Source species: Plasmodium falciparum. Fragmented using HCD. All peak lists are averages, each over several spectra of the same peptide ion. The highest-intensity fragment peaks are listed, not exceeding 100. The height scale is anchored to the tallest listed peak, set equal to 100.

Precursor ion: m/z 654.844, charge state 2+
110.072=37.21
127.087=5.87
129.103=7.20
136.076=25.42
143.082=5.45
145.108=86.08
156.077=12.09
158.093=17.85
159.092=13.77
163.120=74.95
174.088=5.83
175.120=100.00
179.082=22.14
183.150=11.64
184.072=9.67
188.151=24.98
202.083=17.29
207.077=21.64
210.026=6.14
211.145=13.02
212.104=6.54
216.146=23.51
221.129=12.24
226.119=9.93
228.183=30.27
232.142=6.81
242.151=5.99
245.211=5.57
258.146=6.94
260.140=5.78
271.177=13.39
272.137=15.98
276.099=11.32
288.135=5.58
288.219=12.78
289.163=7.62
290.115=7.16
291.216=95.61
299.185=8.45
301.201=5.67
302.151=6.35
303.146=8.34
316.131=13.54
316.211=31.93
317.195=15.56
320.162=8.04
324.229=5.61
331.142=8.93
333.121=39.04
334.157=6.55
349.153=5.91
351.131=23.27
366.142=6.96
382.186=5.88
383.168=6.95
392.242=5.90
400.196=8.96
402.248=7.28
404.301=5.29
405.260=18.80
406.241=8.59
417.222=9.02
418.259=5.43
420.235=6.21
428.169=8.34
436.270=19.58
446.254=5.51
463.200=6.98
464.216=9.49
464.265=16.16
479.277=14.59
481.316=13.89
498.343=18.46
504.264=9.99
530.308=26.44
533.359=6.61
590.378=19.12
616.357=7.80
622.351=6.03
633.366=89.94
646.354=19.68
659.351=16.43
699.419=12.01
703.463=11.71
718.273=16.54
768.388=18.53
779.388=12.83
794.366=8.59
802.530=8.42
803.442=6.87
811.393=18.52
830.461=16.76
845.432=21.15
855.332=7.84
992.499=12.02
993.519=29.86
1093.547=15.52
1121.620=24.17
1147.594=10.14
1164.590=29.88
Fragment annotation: 145.108: tag ion; 158.093: y1-NH3; 159.092: imm. W; 175.120: y1; 188.151: a1; 216.146: b1; 272.137: y2-NH3; 289.163: y2; 299.185: b2-H2O; 317.195: b2; 400.196: y3-NH3; 417.222: y3; 436.270: a3; 446.254: b3-H2O; 463.200: internal FWE; 464.265: b3; 530.308: y4; 659.351: y5; 779.388: b5; 845.432: y6; 992.499: y7; 1093.547: y8
Assignment: (itraq4)-ATFWEIQNR
P(correct): 99%
Modifications: an iTRAQ 4-plex tag on the N-terminus
Elemental formula: C57[13C]3H89N16[15N]O16
Residues the ladder does not order: none